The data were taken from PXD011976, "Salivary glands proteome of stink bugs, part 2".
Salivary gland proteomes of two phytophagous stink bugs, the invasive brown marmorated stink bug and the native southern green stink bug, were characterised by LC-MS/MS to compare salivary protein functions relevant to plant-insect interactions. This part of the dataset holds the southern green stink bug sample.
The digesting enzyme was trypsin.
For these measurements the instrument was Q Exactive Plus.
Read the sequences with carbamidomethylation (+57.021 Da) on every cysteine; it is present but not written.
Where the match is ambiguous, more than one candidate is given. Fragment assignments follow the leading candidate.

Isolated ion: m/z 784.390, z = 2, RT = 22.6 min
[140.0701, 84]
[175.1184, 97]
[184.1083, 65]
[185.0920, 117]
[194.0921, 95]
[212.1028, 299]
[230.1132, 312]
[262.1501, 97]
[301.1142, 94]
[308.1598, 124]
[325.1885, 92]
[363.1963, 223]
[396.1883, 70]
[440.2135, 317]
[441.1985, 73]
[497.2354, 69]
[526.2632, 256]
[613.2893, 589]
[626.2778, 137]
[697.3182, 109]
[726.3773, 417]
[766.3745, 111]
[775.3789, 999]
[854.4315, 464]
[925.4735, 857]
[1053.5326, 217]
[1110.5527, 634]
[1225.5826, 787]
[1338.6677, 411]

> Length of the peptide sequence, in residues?
Length: 14 residues.

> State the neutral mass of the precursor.
1566.765 Da, obtained as 2 × (m/z − 1.00728).

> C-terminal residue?
R, arginine.

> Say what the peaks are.
m/z 175.1184: y1+
m/z 212.1028: b2-H2O+
m/z 230.1132: b2+
m/z 262.1501: y2+
m/z 301.1142: internal-DGQ
m/z 325.1885: b3-H2O+
m/z 363.1963: y3+
m/z 440.2135: b4-H2O+
m/z 441.1985: b4-NH3+
m/z 497.2354: b5-H2O+
m/z 526.2632: y4+
m/z 613.2893: y5+
m/z 626.2778: b6-NH3+
m/z 697.3182: b7-NH3+
m/z 726.3773: y6+
m/z 775.3789: parent-H2O++
m/z 854.4315: y7+
m/z 925.4735: y8+
m/z 1053.5326: y9+
m/z 1110.5527: y10+
m/z 1225.5826: y11+
m/z 1338.6677: y12+

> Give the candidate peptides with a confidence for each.
QTIDGQAQLSYTSR (0.99)

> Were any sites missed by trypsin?
Missed cleavages: none.

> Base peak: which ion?
m/z 775.3789 is due to parent-H2O++, that is, the whole peptide after loss of water.

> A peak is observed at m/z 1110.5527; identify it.
mz=1110.5527; ion=y10+; description=the last 10 residues (GQAQLSYTSR), charge 1+

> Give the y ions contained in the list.
y1, y2, y3, y4, y5, y6, y7, y8, y9, y10, y11 and y12.